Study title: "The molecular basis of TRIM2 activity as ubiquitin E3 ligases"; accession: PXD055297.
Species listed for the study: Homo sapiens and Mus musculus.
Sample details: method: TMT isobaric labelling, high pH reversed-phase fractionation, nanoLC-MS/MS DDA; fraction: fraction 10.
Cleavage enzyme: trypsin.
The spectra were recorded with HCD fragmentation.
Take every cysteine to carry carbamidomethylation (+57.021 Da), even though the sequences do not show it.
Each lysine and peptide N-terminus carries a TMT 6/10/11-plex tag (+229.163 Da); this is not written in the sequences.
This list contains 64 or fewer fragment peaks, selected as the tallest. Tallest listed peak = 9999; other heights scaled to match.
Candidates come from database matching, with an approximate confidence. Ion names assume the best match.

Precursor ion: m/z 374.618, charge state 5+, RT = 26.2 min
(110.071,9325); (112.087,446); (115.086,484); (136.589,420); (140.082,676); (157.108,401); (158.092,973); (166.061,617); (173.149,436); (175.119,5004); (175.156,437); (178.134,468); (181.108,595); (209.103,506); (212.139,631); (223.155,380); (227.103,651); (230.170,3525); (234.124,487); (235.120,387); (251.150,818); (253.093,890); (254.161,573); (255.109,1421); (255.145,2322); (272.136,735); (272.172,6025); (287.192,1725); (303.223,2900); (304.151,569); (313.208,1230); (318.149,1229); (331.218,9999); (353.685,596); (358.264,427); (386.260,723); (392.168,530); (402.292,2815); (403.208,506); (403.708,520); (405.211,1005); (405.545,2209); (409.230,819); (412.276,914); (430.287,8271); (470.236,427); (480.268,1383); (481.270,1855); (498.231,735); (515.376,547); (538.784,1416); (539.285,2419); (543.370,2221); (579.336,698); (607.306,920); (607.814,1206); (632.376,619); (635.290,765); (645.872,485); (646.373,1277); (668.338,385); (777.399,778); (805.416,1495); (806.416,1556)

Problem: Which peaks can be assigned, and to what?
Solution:
y1 +R	175.119
y2 +P	272.172
y2^2+	136.589
y3 +H	409.230
y4 +A	480.268
y5 +V	579.336
y8^2+ +RPE	481.270
y9^2+ +D	538.784
y10^3+ +H	405.211
b1 +T	331.218
b2 +V	430.287
b3 +I	543.370
b9^2+	645.872
y1-H2O	157.108
y1-NH3	158.092
y2-H2O	254.161
y2-NH3	255.145
b2-H2O	412.276
a1	303.223
a2	402.292
a3	515.376
internal-AH-CO	181.108
internal-AH	209.103
internal-LH-CO	223.155
internal-PE	227.103
internal-HP	235.120
internal-LH	251.150
internal-HD	253.093
internal-DR	272.136
internal-DRPE	498.231
Imm-H	110.071
Imm-R-NH3	112.087
cleaved tag	230.170

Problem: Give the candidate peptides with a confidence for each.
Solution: TVILHDRPEVAHPR
Assignment confidence: 99%

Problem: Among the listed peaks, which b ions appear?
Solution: b1, b2, b3 and b9.

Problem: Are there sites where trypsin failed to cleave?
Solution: The peptide contains none.

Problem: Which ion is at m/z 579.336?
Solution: m/z 579.336 corresponds to y5, i.e. the last 5 residues (VAHPR), charge 1+.

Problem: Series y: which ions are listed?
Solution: y1, y2, y3, y4, y5, y8, y9 and y10.